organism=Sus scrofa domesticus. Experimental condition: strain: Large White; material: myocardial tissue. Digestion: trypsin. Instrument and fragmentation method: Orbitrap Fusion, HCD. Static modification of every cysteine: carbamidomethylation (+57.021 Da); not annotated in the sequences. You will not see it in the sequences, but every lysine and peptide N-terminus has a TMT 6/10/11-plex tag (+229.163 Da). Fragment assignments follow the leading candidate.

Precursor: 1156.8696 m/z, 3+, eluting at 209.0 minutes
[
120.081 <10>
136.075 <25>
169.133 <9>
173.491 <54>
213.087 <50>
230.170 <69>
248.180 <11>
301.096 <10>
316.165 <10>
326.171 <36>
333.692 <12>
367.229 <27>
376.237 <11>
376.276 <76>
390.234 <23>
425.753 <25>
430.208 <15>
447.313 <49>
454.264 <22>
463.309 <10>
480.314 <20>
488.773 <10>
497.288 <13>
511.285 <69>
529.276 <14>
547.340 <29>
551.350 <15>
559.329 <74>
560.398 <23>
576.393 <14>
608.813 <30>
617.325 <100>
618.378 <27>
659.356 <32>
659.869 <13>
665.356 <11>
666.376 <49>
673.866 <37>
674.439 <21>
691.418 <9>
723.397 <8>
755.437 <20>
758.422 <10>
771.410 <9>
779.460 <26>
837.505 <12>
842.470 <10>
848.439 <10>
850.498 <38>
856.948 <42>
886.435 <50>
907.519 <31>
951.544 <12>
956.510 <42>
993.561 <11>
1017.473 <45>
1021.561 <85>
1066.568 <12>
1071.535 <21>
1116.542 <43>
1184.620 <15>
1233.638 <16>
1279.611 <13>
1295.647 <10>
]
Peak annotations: 376.276: y1; 447.313: y2; 560.398: y3; 674.439: y4; 837.505: y5; 951.544: y6; 1066.568: y7; 1295.647: y9; 559.329: b3; 771.410: b5; 886.435: b6; 1017.473: b7; 1116.542: b8; 1279.611: b9; 326.171: internal LDP; 136.075: Y immonium; 230.170: whole tag
Ranked matches:
- TLDPDDMVYCGTYDNALDNDNYNLAK (99%)
Mods: only the fixed ones; Chemical formula: C143[13C]8H228N34[15N]2O53S2; Calculated mass: 3467.5903 Da; Precursor error: -1.0 ppm; Precursor neutral mass: 3467.587 Da